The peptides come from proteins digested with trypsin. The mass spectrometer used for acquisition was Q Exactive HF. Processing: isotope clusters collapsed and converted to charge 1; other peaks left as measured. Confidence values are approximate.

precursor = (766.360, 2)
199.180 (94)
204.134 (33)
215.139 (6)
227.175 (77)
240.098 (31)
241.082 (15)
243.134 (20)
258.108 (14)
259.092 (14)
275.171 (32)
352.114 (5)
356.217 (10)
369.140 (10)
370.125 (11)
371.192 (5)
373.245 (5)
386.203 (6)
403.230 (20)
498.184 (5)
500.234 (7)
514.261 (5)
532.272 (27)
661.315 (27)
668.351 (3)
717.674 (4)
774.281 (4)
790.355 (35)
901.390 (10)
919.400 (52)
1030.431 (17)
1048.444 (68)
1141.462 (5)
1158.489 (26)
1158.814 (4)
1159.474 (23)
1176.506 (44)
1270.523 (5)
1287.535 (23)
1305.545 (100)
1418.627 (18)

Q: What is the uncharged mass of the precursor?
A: The m/z less the proton mass (1.00728), all multiplied by 2, is 1530.705 Da.

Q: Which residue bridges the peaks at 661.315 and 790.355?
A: The gap comes to 129.040. The residue that fits is glutamate (E), residue mass 129.043.

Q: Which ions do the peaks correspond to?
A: 204.134 -> y2 +GK, 275.171 -> y3 +A, 403.230 -> y4 +Q, 532.272 -> y5 +E, 661.315 -> y6 +E, 790.355 -> y7 +E, 919.400 -> y8 +E, 1048.444 -> y9 +E, 1176.506 -> y10 +Q, 1305.545 -> y11 +E, 1418.627 -> y12 +L, 227.175 -> b2 +IL, 356.217 -> b3 +E, 386.203 -> y4-NH3, 514.261 -> y5-H2O, 901.390 -> y8-H2O, 1030.431 -> y9-H2O, 1158.489 -> y10-H2O, 1159.474 -> y10-NH3, 1287.535 -> y11-H2O, 199.180 -> a2, 215.139 -> internal LE-CO, 240.098 -> internal EQ-H2O, 241.082 -> internal EE-H2O, 243.134 -> internal LE, 258.108 -> internal EQ, 259.092 -> internal EE, 371.192 -> internal LEQ, 500.234 -> internal LEQE

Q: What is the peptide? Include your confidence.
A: ILEQEEEEEQAGK
Match confidence: firm

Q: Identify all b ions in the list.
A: b2 and b3.

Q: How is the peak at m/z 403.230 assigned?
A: Peak m/z 403.230 -> y4: the last 4 residues (QAGK), charge 1+.